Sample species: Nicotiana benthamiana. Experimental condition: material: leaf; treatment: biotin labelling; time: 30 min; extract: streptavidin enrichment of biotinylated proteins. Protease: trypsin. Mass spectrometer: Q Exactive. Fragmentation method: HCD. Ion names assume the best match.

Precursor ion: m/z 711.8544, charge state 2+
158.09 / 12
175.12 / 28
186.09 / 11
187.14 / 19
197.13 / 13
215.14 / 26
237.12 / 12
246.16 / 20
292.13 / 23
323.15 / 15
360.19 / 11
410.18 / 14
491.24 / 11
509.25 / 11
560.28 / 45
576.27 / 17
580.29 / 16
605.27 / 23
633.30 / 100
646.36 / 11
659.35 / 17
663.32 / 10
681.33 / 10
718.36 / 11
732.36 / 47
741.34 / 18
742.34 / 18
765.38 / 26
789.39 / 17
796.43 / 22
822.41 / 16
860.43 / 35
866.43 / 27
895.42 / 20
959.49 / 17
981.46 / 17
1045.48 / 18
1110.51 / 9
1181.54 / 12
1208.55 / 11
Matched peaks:
  860.43 y8
  175.12 y1
  605.27 y5
  796.43 y8-CH4SO
  246.16 y2
  959.49 y9
  789.39 y7
  158.09 y1-NH3
  718.36 y6
Proposed sequence: ATYQVAALPM[Oxidation]DAR
How sure: 99%
PTMs: oxidation on M10
Elemental formula: C61H99N17O20S
Precursor mass error: -2.1 ppm
Matched intensity: 23%
Backbone bonds with an ion: 7 of 12
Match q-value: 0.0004